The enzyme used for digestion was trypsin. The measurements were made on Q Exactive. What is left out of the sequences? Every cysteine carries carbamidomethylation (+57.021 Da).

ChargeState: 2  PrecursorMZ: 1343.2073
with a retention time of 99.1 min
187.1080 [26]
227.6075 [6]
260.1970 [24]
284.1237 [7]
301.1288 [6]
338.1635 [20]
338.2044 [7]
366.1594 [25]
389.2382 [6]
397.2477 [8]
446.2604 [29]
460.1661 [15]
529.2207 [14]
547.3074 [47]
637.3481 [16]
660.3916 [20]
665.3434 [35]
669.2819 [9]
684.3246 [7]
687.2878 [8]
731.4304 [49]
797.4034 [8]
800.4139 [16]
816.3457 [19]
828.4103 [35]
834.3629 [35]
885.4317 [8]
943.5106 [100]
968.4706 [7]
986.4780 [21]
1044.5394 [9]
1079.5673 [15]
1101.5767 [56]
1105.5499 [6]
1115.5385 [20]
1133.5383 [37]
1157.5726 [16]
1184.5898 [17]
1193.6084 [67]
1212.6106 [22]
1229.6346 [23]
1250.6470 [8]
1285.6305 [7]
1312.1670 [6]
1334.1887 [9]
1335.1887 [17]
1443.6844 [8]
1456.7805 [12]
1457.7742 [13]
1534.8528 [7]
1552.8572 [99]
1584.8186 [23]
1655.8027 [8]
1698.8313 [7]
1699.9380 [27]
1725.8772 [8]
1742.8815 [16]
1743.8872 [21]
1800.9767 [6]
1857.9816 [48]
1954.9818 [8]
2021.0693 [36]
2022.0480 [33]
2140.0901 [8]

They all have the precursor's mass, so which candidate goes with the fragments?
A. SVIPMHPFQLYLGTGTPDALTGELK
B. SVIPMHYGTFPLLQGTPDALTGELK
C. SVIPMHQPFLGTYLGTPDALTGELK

Selected: B, SVIPMHYGTFPLLQGTPDALTGELK.

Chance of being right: 0.99
Fragment ions: 187.1080 -> b2, 260.1970 -> y2, 284.1237 -> internal PDA, 301.1288 -> internal HY, 366.1594 -> internal PMH, 389.2382 -> y3, 397.2477 -> b4, 446.2604 -> y4, 529.2207 -> internal PMHY, 547.3074 -> y5, 637.3481 -> a6, 660.3916 -> y6, 665.3434 -> b6, 687.2878 -> internal PMHYGT, 731.4304 -> y7, 800.4139 -> a7, 828.4103 -> b7, 885.4317 -> b8, 943.5106 -> y9, 968.4706 -> b9-H2O, 986.4780 -> b9, 1044.5394 -> y10, 1079.5673 -> y20++, 1101.5767 -> y11, 1105.5499 -> a10, 1115.5385 -> b10-H2O, 1133.5383 -> b10, 1184.5898 -> y22-H2O++, 1193.6084 -> y22++, 1229.6346 -> y12, 1334.1887 -> precursor-H2O++, 1456.7805 -> b13, 1457.7742 -> b13 13C, 1534.8528 -> y15-H2O, 1552.8572 -> y15, 1584.8186 -> b14, 1699.9380 -> y16, 1725.8772 -> b16-NH3, 1742.8815 -> b16, 1743.8872 -> b16 13C, 1800.9767 -> y17, 1857.9816 -> y18, 1954.9818 -> b18, 2021.0693 -> y19, 2140.0901 -> y20-H2O